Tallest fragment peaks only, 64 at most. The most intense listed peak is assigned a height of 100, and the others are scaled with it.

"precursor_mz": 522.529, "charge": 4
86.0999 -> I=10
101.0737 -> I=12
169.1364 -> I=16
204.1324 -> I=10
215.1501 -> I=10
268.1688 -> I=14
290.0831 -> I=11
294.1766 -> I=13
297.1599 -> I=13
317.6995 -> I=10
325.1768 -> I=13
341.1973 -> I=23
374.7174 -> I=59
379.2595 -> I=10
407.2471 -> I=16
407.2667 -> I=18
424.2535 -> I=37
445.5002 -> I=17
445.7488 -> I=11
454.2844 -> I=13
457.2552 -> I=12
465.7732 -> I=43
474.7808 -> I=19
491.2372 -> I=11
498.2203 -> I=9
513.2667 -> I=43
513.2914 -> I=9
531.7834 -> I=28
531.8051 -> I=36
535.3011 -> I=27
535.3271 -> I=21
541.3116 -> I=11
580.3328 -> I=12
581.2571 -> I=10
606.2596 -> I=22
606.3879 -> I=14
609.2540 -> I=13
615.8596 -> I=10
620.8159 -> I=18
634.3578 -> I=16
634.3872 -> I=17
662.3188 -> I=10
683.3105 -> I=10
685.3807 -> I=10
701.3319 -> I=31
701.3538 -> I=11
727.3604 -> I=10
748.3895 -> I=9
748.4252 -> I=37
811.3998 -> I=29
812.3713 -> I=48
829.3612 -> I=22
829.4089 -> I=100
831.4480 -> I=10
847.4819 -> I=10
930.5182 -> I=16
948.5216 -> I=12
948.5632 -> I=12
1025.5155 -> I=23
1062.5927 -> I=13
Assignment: RHLQVNVTNPVQC[+57.0215]SLHGK
Match confidence: 99%
Modified residues: carbamidomethylation on C13 | Molecular formula: C88H147N31O26S | Theoretical neutral mass: 2086.0854 Da | Bond coverage: 14 of 17 | Protein: Unconventional myosin-Id (MYO1D, O94832) | Residues: 958-975
Marked peaks:
204.13 y2
317.70 b5^2
341.20 y3
374.72 b6^2
379.26 a3
407.25 b3
424.25 b7^2
454.28 y4
465.77 b8-H2O^2
474.78 b8^2
513.27 y9^2
531.78 b9^2
535.30 b4
541.31 y5
580.33 b10^2
606.39 a5
620.82 y11^2
634.39 b5
685.38 b12-NH3^2
701.33 y6
727.36 y13^2
748.43 b6
811.40 y7-H2O
812.37 y7-NH3
829.41 y7
847.48 b7
930.52 b8-H2O
948.52 b8
1025.52 y9
1062.59 b9

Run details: This one is from Homo sapiens. Tryptic digest of 4 µg cell lysate injected directly on a 2 m, 100 µm i.d. monolithic silica C18 capillary column; 8 h gradient at 500 nL/min; TripleTOF 5600; UniProt search, 1% FDR. Enzymatic digestion was performed using trypsin. Instrument: TripleTOF 5600.